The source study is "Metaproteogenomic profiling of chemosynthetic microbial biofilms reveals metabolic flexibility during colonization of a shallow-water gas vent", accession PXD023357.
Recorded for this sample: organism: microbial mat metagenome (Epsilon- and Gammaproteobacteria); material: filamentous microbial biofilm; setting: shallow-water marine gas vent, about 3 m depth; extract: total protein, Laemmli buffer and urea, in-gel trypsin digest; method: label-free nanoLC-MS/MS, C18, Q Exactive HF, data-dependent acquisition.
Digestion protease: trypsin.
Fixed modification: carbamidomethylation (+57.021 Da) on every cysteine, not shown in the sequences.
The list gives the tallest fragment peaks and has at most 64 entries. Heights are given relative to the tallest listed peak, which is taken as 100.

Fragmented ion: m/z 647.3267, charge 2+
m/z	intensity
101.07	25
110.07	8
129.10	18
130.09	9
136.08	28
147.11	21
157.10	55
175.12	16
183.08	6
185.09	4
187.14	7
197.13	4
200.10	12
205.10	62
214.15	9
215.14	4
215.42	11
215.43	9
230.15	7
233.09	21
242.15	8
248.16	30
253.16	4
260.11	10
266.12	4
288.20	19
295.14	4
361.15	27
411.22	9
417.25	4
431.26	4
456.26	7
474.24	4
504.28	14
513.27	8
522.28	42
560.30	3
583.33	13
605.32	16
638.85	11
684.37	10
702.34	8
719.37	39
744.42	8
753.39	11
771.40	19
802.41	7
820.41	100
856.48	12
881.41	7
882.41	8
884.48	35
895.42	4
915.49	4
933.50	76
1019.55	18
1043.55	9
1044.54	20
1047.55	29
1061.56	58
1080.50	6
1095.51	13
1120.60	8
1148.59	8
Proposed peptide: TMQLTNTSELR
Assignment confidence: high
Modifications: none | Molecular formula: C52H92N16O20S
Labelled peaks:
101.07: imm. Q
175.12: y1
187.14: internal-LT-28
197.13: internal-LT-18
205.10: a2
214.15: internal-QL-28
215.14: internal-LT
233.09: b2
242.15: internal-QL
260.11: internal-MQ
288.20: y2
361.15: b3
417.25: y3
474.24: b4
504.28: y4
522.28: y9-18^2+
605.32: y5
702.34: y6-17
719.37: y6
802.41: y7-18
820.41: y7
915.49: y8-18
933.50: y8
1043.55: y9-18
1044.54: y9-17
1061.56: y9